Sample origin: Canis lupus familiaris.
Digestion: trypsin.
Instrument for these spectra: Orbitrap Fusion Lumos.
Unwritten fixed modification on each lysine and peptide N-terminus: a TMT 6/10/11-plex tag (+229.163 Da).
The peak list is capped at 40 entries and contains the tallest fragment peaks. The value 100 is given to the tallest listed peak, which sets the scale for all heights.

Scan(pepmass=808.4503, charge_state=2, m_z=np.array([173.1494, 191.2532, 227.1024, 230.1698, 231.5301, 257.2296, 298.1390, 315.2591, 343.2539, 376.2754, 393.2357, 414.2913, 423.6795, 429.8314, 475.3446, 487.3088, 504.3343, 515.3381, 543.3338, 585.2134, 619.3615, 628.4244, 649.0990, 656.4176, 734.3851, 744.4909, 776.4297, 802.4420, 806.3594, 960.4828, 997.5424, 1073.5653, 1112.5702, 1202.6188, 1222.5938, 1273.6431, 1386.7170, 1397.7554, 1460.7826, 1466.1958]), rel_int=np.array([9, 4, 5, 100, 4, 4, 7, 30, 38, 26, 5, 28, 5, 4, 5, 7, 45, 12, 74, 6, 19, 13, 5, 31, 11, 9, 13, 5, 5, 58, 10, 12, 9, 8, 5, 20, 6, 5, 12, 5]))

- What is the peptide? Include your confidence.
  IAELPEDDQK, probability 99%

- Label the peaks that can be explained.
  230.1698	whole tag
543.3338	b3
960.4828	y6
504.3343	y2
343.2539	b1
656.4176	b4
315.2591	a1
414.2913	b2
376.2754	y1
1273.6431	y9
619.3615	y3
628.4244	a4
515.3381	a3
1073.5653	y7
734.3851	y4
997.5424	b7
1112.5702	b8
1202.6188	y8
487.3088	y2-NH3
585.2134	int PEDDQ
227.1024	int PE

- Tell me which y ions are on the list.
  y1, y2, y3, y4, y6, y7, y8 and y9.

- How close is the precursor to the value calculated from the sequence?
  The mass error is -0.6 ppm, as the calculated m/z is 808.4508.

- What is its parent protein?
  Nucleolar GTP-binding protein 1 (GTPBP4, A0A8C0PY26), residues 296 to 305.

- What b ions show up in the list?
  b1, b2, b3, b4, b7 and b8.